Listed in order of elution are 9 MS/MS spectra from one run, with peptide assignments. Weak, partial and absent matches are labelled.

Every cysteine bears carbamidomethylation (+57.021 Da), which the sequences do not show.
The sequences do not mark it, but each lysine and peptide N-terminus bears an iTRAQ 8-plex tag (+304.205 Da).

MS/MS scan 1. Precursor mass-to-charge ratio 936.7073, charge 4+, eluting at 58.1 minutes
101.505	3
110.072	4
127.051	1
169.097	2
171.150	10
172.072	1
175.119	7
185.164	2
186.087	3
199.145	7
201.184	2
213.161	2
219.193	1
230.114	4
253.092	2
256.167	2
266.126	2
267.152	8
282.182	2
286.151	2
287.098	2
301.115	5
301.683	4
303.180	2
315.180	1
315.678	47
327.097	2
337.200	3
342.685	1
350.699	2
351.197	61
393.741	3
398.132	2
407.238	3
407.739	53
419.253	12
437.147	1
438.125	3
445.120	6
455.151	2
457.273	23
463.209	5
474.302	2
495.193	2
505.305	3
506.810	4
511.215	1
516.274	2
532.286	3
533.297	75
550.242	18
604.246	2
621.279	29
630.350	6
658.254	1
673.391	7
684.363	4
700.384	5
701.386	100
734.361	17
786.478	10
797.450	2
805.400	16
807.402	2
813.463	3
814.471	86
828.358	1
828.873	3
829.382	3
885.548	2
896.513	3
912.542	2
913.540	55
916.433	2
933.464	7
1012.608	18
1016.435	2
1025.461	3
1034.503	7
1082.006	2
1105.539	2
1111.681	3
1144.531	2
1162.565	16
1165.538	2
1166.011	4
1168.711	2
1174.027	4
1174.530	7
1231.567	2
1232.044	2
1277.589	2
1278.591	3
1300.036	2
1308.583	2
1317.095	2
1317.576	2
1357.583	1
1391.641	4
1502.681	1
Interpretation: NNPAIVVVGNN(+0.98)GQINYDHQNDGATQALASCQR
P(correct): 65%
Could also be: NNPAIVVVGNNGQIN(+0.98)YDHQNDGATQALASCQR [20%]; NNPAIVVVGN(+0.98)NGQINYDHQNDGATQALASCQR [5%]
The fragments leave the site open.
Protein match: Protein ERGIC-53 (Lman1, Q62902) | Protein positions: 169-200 | Observed mass: 3742.800 Da
Assigned peaks (top candidate): 110.07 = H immonium, 169.10 = internal-PA, 171.15 = internal-VV-CO, 172.07 = internal-GN, 175.12 = y1, 185.16 = internal-IV-CO, 186.09 = internal-GQ, 199.15 = internal-VV, 213.16 = internal-IV, 230.11 = internal-TQ, 253.09 = internal-DH, 256.17 = internal-VVG, 266.13 = internal-HQ, 282.18 = internal-PAI, 286.15 = y2-NH3, 287.10 = internal-GNN(+0.98), 301.12 = internal-N(+0.98)GQ, 303.18 = y2, 419.25 = b1, 463.21 = y3, 495.19 = internal-DHQN, 505.31 = a2, 516.27 = b2-NH3, 533.30 = b2, 550.24 = y4, 604.25 = y5-NH3, 621.28 = y5, 630.35 = b3, 673.39 = a4, 684.36 = b4-NH3, 701.39 = b4, 734.36 = y6, 786.48 = a5, 797.45 = b5-NH3, 805.40 = y7, 814.47 = b5, 828.87 = y15 2+, 829.38 = y15 2+ M+1, 885.55 = a6, 896.51 = b6-NH3, 913.54 = b6, 916.43 = y8-NH3, 933.46 = y8, 1012.61 = b7, 1016.44 = y18-NH3 2+, 1034.50 = y9, 1105.54 = y10, 1111.68 = b8, 1162.57 = y11, 1168.71 = b9, 1174.03 = y21 2+, 1174.53 = y21 2+ M+1, 1277.59 = y12, 1278.59 = y12 M+1, 1391.64 = y13, 1502.68 = y14-NH3

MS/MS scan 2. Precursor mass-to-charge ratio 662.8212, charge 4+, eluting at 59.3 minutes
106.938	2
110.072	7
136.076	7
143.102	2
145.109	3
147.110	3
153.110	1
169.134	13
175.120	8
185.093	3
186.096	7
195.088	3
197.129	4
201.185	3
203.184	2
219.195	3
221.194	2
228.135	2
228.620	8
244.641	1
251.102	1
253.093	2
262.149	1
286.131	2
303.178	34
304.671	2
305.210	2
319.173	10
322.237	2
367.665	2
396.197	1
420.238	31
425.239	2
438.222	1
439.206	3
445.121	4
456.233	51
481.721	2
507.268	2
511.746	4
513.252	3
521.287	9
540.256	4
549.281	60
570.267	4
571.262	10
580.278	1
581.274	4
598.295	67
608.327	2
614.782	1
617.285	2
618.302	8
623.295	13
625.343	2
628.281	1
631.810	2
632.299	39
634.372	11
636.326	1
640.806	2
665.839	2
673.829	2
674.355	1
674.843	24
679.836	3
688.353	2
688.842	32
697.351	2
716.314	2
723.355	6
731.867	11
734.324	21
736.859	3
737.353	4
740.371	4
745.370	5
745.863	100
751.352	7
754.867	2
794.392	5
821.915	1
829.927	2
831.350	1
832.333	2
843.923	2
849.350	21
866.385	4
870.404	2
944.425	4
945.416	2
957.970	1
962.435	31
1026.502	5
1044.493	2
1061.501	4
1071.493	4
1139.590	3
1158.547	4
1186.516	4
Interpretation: DSFD(-18.01)DRGPSLNPVLDYDHGSR
P(correct): 60%
Could also be: DS(-18.01)FDDRGPSLNPVLDYDHGSR [20%]; DSFDD(-18.01)RGPSLNPVLDYDHGSR [5%]
The fragments leave the site open.
Observed mass: 2647.256 Da
Assigned peaks (top candidate): 110.07 = H immonium, 136.08 = Y immonium, 169.13 = internal-PV-CO, 175.12 = y1, 185.09 = internal-PS, 195.09 = internal-HG, 197.13 = internal-PV, 228.14 = internal-LN, 228.62 = y4 2+, 253.09 = internal-DH, 262.15 = y2, 286.13 = y5 2+, 305.21 = cleaved tag, 319.17 = y3, 367.67 = y6 2+, 420.24 = b1, 425.24 = internal-PVLD, 438.22 = y4-H2O, 439.21 = y4-NH3, 456.23 = y4, 481.72 = y8 2+, 507.27 = b2, 511.75 = b6 2+, 540.26 = b7 2+, 571.26 = y5, 580.28 = b8-NH3 2+, 623.30 = b9-H2O 2+, 628.28 = y11-NH3 2+, 632.30 = b9 2+, 636.33 = b3-H2O, 679.84 = b10-H2O 2+, 688.84 = b10 2+, 716.31 = y6-H2O, 723.36 = a4, 734.32 = y6, 736.86 = y13 2+, 737.35 = b11-NH3 2+, 745.86 = b11 2+, 751.35 = b4, 794.39 = b12 2+, 831.35 = y7-H2O, 832.33 = y7-NH3, 843.92 = b13 2+, 849.35 = y7, 866.39 = b5, 944.43 = y8-H2O, 945.42 = y8-NH3, 957.97 = b15 2+, 962.44 = y8, 1061.50 = y9, 1071.49 = y19 2+, 1158.55 = y10

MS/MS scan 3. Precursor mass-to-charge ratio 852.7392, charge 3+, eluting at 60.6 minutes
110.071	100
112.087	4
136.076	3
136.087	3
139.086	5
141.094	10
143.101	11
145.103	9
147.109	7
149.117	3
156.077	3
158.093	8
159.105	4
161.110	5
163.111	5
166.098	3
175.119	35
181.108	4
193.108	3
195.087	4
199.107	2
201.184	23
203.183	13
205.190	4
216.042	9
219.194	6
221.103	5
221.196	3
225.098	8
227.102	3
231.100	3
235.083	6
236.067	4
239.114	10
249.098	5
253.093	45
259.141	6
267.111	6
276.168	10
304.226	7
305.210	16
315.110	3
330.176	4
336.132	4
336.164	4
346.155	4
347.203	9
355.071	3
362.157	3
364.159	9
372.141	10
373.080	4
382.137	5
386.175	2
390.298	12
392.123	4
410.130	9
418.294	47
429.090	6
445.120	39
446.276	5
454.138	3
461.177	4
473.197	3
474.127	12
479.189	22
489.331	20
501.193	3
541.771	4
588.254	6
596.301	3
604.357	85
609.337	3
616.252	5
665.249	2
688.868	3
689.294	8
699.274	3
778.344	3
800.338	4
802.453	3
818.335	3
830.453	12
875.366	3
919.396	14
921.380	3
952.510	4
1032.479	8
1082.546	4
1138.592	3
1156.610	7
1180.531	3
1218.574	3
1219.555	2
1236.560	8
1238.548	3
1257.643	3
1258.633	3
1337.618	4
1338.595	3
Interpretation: IADPEHDHTGFLTEY(+79.97)VATR
P(correct): 99%
Error: -1.7 ppm | Matched intensity: 67% | Observed mass: 2555.196 Da
Assigned peaks: 110.07 = H immonium, 112.09 = R-NH3 immonium, 136.08 = Y immonium, 158.09 = y1-NH3, 175.12 = y1, 199.11 = internal-PE-CO, 216.04 = Y(ph) immonium, 221.10 = internal-HT-H2O, 225.10 = internal-HD-CO, 227.10 = internal-PE, 231.10 = internal-TE, 239.11 = internal-HT, 249.10 = internal-EH-H2O, 253.09 = internal-HD, 259.14 = y2-NH3, 267.11 = internal-EH, 276.17 = y2, 305.21 = cleaved tag, 330.18 = y3-NH3, 346.16 = internal-PEH-H2O, 347.20 = y3, 355.07 = internal-EY(+79.97)-H2O, 364.16 = internal-PEH, 373.08 = internal-EY(+79.97), 382.14 = internal-EHD, 390.30 = a1, 418.29 = b1, 446.28 = y4, 474.13 = internal-TEY(+79.97), 479.19 = internal-DPEH, 489.33 = b2, 541.77 = b7 2+, 604.36 = b3, 616.25 = internal-PEHDH, 689.29 = y5, 800.34 = y6-H2O, 802.45 = a5, 818.34 = y6, 830.45 = b5, 919.40 = y7, 1032.48 = y8, 1082.55 = b7, 1218.57 = y10-H2O, 1219.56 = b8, 1236.56 = y10, 1337.62 = y11

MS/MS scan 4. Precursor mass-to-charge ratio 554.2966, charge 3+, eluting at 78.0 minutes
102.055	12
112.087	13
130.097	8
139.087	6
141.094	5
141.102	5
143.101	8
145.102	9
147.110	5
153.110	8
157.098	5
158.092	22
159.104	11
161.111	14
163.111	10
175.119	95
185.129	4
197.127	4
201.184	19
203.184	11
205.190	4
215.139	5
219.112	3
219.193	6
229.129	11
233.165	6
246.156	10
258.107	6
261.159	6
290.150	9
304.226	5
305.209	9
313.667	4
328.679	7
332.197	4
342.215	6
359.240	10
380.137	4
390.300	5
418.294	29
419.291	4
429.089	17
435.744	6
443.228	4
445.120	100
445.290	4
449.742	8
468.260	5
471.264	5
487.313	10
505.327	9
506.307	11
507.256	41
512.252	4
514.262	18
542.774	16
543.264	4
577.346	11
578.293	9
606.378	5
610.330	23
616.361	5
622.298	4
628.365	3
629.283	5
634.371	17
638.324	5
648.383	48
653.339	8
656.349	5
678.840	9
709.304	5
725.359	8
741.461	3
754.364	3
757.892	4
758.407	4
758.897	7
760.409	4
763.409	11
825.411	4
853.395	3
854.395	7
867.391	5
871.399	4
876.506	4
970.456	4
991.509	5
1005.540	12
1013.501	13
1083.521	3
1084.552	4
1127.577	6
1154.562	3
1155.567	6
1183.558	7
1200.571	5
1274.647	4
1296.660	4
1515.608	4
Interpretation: ISEIEDAAFLAR + a sodium ion in place of a proton (+21.982 Da) (site open)
P(correct): 90%
Observed mass: 1659.868 Da
Assigned peaks: 102.06 = E immonium, 112.09 = R-NH3 immonium, 158.09 = y1-NH3, 175.12 = y1, 229.13 = y2-NH3, 246.16 = y2, 258.11 = internal-DAA, 290.15 = internal-AAF, 305.21 = cleaved tag, 332.20 = internal-AFL, 342.22 = y3-NH3, 359.24 = y3, 390.30 = a1, 418.29 = b1, 419.29 = b1 M+1, 487.31 = b2-H2O, 505.33 = b2, 506.31 = y4, 577.35 = y5, 622.30 = y11 2+, 628.37 = a3, 648.38 = y6, 656.35 = b3, 763.41 = y7, 1005.54 = y9, 1013.50 = b6, 1084.55 = b7, 1127.58 = a8, 1155.57 = b8

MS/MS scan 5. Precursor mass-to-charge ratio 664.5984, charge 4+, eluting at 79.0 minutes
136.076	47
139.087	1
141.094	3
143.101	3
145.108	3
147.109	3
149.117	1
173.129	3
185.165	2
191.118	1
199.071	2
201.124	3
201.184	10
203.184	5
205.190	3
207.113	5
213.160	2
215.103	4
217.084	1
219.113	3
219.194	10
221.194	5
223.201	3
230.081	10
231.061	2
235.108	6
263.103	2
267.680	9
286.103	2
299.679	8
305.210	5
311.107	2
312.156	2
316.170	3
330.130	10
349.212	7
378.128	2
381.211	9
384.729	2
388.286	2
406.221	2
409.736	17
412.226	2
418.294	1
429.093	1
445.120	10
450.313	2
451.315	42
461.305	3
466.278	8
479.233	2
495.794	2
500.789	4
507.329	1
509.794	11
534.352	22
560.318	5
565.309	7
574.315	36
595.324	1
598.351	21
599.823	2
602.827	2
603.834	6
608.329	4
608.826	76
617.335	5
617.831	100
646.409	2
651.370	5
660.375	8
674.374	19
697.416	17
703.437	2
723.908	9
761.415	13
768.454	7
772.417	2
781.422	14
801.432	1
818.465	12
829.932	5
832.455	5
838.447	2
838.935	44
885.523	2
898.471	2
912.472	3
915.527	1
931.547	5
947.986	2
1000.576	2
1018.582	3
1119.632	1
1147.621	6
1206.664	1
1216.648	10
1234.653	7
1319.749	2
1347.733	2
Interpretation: RLEDLSESIVN(+0.98)DFAYM(+15.99)K
P(correct): 98%
Error: -2.9 ppm | Matched intensity: 82% | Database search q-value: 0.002 | Protein match: Transmembrane emp24 domain-containing protein 10 (Tmed10, Q63584) | Protein positions: 153-169 | Observed mass: 2654.364 Da
Assigned peaks: 136.08 = Y immonium, 173.13 = internal-LS-CO, 185.17 = internal-IV-CO, 191.12 = internal-FA-CO, 199.07 = internal-SE-H2O, 201.12 = internal-LS, 207.11 = internal-AY-CO, 213.16 = internal-IV, 215.10 = internal-VN(+0.98), 217.08 = internal-SE, 219.11 = internal-FA, 231.06 = internal-N(+0.98)D, 235.11 = internal-AY, 263.10 = internal-DF, 267.68 = y2-CH4SO 2+, 299.68 = y2 2+, 305.21 = cleaved tag, 311.11 = internal-YM(+15.99), 330.13 = internal-VN(+0.98)D, 349.21 = y3-CH4SO 2+, 378.13 = internal-N(+0.98)DF, 381.21 = y3 2+, 409.74 = b4 2+, 451.32 = y1, 466.28 = b5 2+, 500.79 = b6-H2O 2+, 509.79 = b6 2+, 534.35 = y2-CH4SO, 565.31 = b7-H2O 2+, 574.32 = b7 2+, 598.35 = y2, 608.83 = b8-H2O 2+, 617.83 = b8 2+, 674.37 = b9 2+, 697.42 = y3-CH4SO, 703.44 = b3, 723.91 = b10 2+, 761.42 = y3, 768.45 = y4-CH4SO, 772.42 = b11-H2O 2+, 781.42 = b11 2+, 801.43 = b4-NH3, 818.47 = b4, 829.93 = b12-H2O 2+, 832.46 = y4, 838.94 = b12 2+, 912.47 = b13 2+, 915.53 = y5-CH4SO, 931.55 = b5, 947.99 = b14 2+, 1000.58 = b6-H2O, 1018.58 = b6, 1119.63 = a7, 1147.62 = b7, 1206.66 = a8, 1216.65 = b8-H2O, 1234.65 = b8, 1319.75 = a9, 1347.73 = b9

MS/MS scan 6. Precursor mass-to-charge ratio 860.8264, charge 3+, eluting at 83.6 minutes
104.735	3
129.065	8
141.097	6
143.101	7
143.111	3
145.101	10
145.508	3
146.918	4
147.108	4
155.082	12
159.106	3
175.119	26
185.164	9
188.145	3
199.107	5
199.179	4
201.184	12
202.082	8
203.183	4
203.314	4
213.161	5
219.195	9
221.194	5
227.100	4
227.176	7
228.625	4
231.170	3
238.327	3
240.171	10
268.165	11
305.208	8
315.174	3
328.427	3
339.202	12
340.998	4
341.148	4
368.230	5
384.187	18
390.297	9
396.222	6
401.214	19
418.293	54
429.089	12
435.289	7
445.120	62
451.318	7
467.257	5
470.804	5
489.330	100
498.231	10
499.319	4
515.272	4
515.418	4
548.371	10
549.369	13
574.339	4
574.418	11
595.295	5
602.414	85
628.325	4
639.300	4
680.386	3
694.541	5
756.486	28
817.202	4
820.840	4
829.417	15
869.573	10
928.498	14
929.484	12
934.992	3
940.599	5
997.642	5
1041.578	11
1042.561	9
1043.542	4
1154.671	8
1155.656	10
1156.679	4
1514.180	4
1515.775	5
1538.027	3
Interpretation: IAIPGLAGAGN(+0.98)SVLLVSNLNPER
P(correct): 80%
Observed mass: 2579.457 Da
Assigned peaks: 129.07 = internal-AG, 155.08 = internal-PG, 175.12 = y1, 185.16 = internal-VL-CO, 199.11 = internal-PE-CO, 199.18 = internal-LL-CO, 202.08 = internal-SN, 213.16 = internal-VL, 227.10 = internal-PE, 227.18 = internal-LL, 268.17 = internal-IPG, 305.21 = cleaved tag, 339.20 = internal-AIPG, 341.15 = internal-NPE, 384.19 = y3-NH3, 390.30 = a1, 396.22 = internal-PGLAG, 401.21 = y3, 418.29 = b1, 467.26 = internal-PGLAGA, 489.33 = b2, 498.23 = y4-NH3, 515.27 = y4, 574.42 = a3, 602.41 = b3, 628.33 = y5, 756.49 = b5, 829.42 = y7, 869.57 = b6, 928.50 = y8, 940.60 = b7, 997.64 = b8, 1041.58 = y9, 1154.67 = y10, 1155.66 = y10 M+1

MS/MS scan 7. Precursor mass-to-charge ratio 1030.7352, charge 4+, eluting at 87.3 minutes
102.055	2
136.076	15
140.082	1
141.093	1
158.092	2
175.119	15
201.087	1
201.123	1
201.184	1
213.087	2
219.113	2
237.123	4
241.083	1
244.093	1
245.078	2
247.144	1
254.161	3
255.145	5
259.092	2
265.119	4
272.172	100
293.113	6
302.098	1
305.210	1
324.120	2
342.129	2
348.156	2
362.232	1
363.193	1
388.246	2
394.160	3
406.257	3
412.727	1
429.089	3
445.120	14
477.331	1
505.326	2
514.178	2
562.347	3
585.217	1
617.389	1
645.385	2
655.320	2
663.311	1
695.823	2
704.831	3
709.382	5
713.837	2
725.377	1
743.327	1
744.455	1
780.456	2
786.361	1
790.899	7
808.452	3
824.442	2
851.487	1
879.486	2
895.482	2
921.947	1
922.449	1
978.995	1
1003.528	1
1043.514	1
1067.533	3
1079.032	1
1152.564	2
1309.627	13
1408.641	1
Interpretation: TVGM(+31.99)VAGDEETYEVFAELFDPVIQERHNGYDPR
P(correct): 40%
Observed mass: 4118.912 Da
Assigned peaks: 102.06 = E immonium, 136.08 = Y immonium, 158.09 = y1-NH3, 175.12 = y1, 201.09 = internal-AE, 213.09 = internal-DP, 219.11 = internal-FA, 237.12 = internal-TY-CO, 241.08 = internal-EE-H2O, 244.09 = internal-AGD, 245.08 = internal-DE, 247.14 = internal-VF, 254.16 = y2-H2O, 255.15 = y2-NH3, 259.09 = internal-EE, 265.12 = internal-TY, 272.17 = y2, 293.11 = internal-YE, 302.10 = internal-GDE, 305.21 = cleaved tag, 348.16 = internal-FAE, 394.16 = internal-ETY, 406.26 = b1, 477.33 = a2, 505.33 = b2, 562.35 = b3, 725.38 = b4, 790.90 = y13 2+, 824.44 = b5, 895.48 = b6, 921.95 = y15 2+, 922.45 = y15 2+ M+1, 1067.53 = b8, 1408.64 = b11-H2O

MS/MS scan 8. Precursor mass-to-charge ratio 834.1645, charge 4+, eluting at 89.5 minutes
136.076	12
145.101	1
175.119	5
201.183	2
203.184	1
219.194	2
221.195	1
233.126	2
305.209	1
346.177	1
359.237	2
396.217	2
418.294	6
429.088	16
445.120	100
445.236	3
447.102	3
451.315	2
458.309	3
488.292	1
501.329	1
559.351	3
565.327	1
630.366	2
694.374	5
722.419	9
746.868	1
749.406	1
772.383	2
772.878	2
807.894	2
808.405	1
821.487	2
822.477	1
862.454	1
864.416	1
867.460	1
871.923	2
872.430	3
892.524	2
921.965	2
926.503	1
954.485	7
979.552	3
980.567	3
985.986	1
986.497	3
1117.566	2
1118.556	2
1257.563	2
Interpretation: LM(+15.99)EPYYFVEVQAPADCVSAVYTVLAR and a sodium ion in place of a proton (+21.982 Da), position not fixed by the fragments
P(correct): 90%
Protein match: 116 kDa U5 small nuclear ribonucleoprotein component (Eftud2, F1LM66) | Protein positions: 824-849 | Observed mass: 3332.629 Da
Assigned peaks: 136.08 = Y immonium, 175.12 = y1, 305.21 = cleaved tag, 359.24 = y3, 396.22 = internal-VQAP, 418.29 = b1, 458.31 = y4, 501.33 = b2-CH4SO, 559.35 = y5, 565.33 = b2, 630.37 = b3-CH4SO, 694.37 = b3, 722.42 = y6, 772.38 = y14 2+, 772.88 = y14 2+ M+1, 807.89 = y15 2+, 808.41 = y15 2+ M+1, 821.49 = y7, 822.48 = y7 M+1, 871.92 = y16 2+, 872.43 = y16 2+ M+1, 892.52 = y8, 926.50 = a5, 954.49 = b5, 979.55 = y9, 980.57 = y9 M+1, 985.99 = y18 2+, 986.50 = y18 2+ M+1, 1117.57 = b6, 1118.56 = b6 M+1

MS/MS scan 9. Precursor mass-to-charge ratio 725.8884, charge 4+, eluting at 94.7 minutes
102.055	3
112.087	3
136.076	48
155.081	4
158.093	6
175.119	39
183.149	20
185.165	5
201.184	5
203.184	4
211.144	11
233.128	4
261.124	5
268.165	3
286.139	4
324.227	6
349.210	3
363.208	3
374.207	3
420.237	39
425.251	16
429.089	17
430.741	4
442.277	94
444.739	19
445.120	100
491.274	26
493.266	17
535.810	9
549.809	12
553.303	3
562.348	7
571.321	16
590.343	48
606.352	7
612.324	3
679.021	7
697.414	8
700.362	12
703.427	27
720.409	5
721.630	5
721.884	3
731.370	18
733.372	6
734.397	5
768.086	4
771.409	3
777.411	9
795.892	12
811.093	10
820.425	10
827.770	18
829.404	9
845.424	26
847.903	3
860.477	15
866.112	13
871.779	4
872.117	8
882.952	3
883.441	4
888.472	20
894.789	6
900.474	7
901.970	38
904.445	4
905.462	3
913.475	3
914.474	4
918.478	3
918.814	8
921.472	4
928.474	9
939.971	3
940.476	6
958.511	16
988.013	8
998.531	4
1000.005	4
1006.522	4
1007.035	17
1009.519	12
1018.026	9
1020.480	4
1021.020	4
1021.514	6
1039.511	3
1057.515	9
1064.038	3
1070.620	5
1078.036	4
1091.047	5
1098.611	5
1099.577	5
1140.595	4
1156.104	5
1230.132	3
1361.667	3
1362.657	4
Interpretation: unknown
Observed mass: 2899.524 Da

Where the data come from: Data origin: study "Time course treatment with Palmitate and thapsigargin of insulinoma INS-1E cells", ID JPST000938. The sample was taken from Rattus rattus. Experimental condition: material: INS-1E insulinoma cells; strain: INS-1E. Digestion was done with trypsin. The spectra come from LTQ Orbitrap Velos, and fragmentation was by HCD.